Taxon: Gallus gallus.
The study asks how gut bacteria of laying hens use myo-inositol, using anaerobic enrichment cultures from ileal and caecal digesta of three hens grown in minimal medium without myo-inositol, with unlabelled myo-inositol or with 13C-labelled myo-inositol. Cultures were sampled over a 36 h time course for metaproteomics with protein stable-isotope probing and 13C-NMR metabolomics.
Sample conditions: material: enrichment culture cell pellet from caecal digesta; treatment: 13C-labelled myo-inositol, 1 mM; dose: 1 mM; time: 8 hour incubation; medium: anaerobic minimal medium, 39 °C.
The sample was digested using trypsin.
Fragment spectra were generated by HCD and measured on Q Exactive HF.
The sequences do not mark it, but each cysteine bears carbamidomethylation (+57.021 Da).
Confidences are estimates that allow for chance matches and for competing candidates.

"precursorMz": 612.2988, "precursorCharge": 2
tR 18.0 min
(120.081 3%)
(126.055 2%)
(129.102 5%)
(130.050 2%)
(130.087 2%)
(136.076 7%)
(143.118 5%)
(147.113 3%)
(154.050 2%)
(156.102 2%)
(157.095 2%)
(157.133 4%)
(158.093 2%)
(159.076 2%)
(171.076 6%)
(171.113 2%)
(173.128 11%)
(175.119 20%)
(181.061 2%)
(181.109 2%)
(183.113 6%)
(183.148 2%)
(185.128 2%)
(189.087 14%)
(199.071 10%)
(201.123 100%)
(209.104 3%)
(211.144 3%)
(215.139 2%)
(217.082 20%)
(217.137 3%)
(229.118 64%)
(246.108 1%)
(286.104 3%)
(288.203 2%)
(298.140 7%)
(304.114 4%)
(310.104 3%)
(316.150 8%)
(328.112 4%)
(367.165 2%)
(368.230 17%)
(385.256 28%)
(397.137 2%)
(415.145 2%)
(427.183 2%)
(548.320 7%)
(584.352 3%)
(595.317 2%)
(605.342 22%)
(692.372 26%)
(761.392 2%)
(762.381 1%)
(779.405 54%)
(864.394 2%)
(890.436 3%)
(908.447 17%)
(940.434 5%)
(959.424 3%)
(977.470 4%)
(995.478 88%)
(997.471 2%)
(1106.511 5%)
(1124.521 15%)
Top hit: VESESSGYPLR
Confidence: 99%
Formula: C52H82N14O20
Cleavages seen: 10 of 10
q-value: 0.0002
Interpreted peaks: 136.076 Y immonium, 158.093 y1-NH3+, 175.119 y1+, 183.148 internal-PL-CO, 189.087 internal-ES-CO, 199.071 internal-ES-H2O, 201.123 a2+, 211.144 internal-PL, 217.082 internal-ES, 229.118 b2+, 286.104 internal-SES-H2O, 288.203 y2+, 298.140 b3-H2O+, 304.114 internal-SES, 316.150 b3+, 368.230 y3-NH3+, 385.256 y3+, 427.183 b4-H2O+, 548.320 y4+, 605.342 y5+, 692.372 y6+, 761.392 y7-H2O+, 762.381 y7-NH3+, 779.405 y7+, 890.436 y8-H2O+, 908.447 y8+, 977.470 y9-H2O+, 995.478 y9+, 1106.511 y10-H2O+, 1124.521 y10+